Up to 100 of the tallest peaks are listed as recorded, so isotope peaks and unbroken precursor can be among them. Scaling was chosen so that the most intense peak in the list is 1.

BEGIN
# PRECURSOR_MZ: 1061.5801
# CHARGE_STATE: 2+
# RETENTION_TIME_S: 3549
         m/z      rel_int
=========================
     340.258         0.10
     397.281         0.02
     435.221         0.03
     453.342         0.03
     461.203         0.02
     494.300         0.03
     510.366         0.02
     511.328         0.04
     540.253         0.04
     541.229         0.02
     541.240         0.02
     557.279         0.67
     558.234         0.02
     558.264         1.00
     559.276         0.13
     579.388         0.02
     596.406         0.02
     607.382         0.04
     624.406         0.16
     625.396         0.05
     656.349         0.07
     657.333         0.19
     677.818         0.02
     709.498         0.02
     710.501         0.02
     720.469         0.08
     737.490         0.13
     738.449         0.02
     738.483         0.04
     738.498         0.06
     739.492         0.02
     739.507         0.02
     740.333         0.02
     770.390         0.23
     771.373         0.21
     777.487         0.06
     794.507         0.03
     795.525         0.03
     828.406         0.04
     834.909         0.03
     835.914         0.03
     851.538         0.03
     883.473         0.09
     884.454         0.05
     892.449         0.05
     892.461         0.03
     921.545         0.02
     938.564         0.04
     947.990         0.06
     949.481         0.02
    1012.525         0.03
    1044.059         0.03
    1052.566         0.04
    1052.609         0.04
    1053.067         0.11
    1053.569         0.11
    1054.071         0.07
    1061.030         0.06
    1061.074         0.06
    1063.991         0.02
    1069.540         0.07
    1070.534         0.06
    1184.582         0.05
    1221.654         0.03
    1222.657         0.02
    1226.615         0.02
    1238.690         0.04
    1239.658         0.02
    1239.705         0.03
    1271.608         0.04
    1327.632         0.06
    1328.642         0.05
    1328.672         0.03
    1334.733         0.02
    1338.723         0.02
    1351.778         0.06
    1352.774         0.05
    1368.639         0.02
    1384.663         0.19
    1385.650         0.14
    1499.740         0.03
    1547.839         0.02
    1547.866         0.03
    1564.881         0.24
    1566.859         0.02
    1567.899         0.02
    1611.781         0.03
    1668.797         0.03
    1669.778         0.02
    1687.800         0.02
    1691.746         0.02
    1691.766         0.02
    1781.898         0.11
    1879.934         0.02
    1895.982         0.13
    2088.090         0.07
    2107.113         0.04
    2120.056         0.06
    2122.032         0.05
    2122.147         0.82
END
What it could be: {"IIILGNLGGSNWINVPNNGR picked at isotope +1": "highly likely"}
Modifications: none | Explained intensity: 47% | Backbone bonds with an ion: 14 of 19 | Neutral mass: 2121.146 Da (M+1 peak) | Residues whose order the peaks leave open: P16-R20
Annotation: {"557.279": "y5", "1564.881": "b15", "770.390": "y7", "1384.663": "y13", "624.406": "b6", "737.490": "b7", "1053.569": "prec-NH3 2+ iso2", "1781.898": "y17", "1053.067": "prec-NH3 2+ iso1", "340.258": "b3", "883.473": "y8", "720.469": "b7-NH3", "656.349": "y6", "1054.071": "prec-NH3 2+ iso3", "1069.540": "y9", "777.487": "b8-NH3", "1061.074": "prec 2+", "738.498": "b7 iso1", "1070.534": "y9 iso1", "1351.778": "b13", "1327.632": "y12", "947.990": "y18 2+", "1328.642": "y12 iso1", "1352.774": "b13 iso1", "1052.609": "b11", "1052.566": "prec-NH3 2+", "540.253": "y5-NH3", "607.382": "b6-NH3", "1238.690": "b12", "938.564": "b10", "1668.797": "y16", "834.909": "y16 2+", "453.342": "b4", "1611.781": "y15", "794.507": "b8", "1547.866": "b15-NH3", "1221.654": "b12-NH3", "851.538": "b9", "510.366": "b5", "739.507": "b7 iso2", "1222.657": "b12-NH3 iso1", "709.498": "a7", "1334.733": "b13-NH3", "710.501": "a7 iso1", "397.281": "int IILG", "921.545": "b10-NH3"}

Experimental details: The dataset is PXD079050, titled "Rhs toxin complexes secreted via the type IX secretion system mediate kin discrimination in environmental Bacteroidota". organism=Chryseobacterium nematophagum. Sample details: material: culture supernatant (secreted proteins); genotype: wild type; time: overnight culture; extract: TCA precipitation. The digest was prepared with trypsin. Which instrument? timsTOF HT.